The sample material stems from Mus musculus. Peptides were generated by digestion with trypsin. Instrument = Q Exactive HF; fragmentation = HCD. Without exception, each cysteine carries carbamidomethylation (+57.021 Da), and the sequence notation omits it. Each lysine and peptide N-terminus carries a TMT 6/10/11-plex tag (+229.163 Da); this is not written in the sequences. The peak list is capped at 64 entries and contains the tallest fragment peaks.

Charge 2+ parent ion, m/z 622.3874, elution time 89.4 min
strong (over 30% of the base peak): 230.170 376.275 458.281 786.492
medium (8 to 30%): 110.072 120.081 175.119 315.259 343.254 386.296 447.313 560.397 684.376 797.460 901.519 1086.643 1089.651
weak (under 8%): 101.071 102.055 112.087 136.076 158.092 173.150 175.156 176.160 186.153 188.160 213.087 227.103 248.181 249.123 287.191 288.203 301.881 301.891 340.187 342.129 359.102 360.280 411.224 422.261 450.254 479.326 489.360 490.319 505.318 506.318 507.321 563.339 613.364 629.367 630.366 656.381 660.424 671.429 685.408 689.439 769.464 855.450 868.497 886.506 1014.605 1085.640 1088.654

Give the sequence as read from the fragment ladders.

The neutral mass calculated from the precursor m/z 622.3874 and charge 2+ is 1242.760 Da.

Here is the y series, read from the C-terminus and starting from water plus a proton (19.018):
y1 376.275: +357.257 = K(+229.16)
y2 447.313: +71.038 = A
y3 560.397: +113.084 = L/I
y4 689.439: +129.042 = E
y5 786.492: +97.053 = P
y6 901.519: +115.027 = D
Last y ion to whole peptide (MH+): 342.25 = L/I with the terminal +229.16

b series, N-terminal end first, starting from the mass of a proton (1.007):
b1 343.254: +342.247 = L/I with the terminal +229.16
b2 458.281: +115.027 = D
b4 684.376: +226.095 = a gap that could be E + P
b5 797.460: +113.084 = L/I
b6 868.497: +71.037 = A
The last b ion falls 357.26 short of MH+ minus water, which corresponds to K(+229.16)

The assignment is LDPELAK, and calculation gives its mass as 1242.759 Da. The ladders do not distinguish L from I.

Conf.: 99%
Peaks accounted for: 458.281 = b(2), 230.170 = whole tag, 786.492 = y(5), 376.275 = y(1), 343.254 = b(1), 315.259 = a(1), 447.313 = y(2), 560.397 = y(3), 684.376 = b(4), 901.519 = y(6), 797.460 = b(5), 227.103 = int PE, 340.187 = int PEL, 769.464 = y(5)-NH3, 656.381 = a(4), 868.497 = b(6), 342.129 = int DPE, 689.439 = y(4), 102.055 = Imm-E, 671.429 = y(4)-H2O, 213.087 = int DP, 411.224 = int PELA